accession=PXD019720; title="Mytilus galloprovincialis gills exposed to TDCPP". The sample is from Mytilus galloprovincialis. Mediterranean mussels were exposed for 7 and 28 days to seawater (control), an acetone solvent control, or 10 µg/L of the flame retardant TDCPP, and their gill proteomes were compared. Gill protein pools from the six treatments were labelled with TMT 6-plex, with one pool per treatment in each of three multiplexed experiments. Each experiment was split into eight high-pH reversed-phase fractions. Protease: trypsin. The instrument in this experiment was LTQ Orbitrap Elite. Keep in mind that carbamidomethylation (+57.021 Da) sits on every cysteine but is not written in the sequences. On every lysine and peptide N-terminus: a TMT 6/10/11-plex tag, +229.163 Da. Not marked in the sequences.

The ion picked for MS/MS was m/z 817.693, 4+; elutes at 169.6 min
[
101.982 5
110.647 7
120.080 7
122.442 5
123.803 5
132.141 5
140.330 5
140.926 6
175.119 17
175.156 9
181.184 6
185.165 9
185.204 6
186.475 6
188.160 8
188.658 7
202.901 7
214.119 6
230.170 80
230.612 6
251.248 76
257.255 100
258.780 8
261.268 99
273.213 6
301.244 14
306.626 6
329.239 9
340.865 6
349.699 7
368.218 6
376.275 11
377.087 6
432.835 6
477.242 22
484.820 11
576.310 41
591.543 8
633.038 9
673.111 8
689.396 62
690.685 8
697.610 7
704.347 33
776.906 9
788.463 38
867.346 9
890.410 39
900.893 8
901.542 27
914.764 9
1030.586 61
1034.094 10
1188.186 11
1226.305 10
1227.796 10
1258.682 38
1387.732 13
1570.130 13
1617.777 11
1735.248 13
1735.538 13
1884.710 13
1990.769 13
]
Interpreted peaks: 175.12 -> y1, 214.12 -> VGG internal, 230.17 -> tag ion, 230.61 -> y5-NH3^2, 301.24 -> a1, 329.24 -> b1, 477.24 -> y5, 576.31 -> y6, 689.40 -> y7, 704.35 -> b4, 788.46 -> y8, 890.41 -> b6, 901.54 -> y9, 1030.59 -> y10, 1258.68 -> y12, 1387.73 -> y13
Plausible peptides:
1. VMEDADM(+15.99)KKEEIDEIVLVGGSTR - 99%
Elemental formula: C131[13C]12H242N31[15N]3O47S2; Bond coverage: 12 of 22; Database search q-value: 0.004; Order not fixed by the main ion series: M2-D4, A5-D6, M7-E10, I12-D13, G19-T22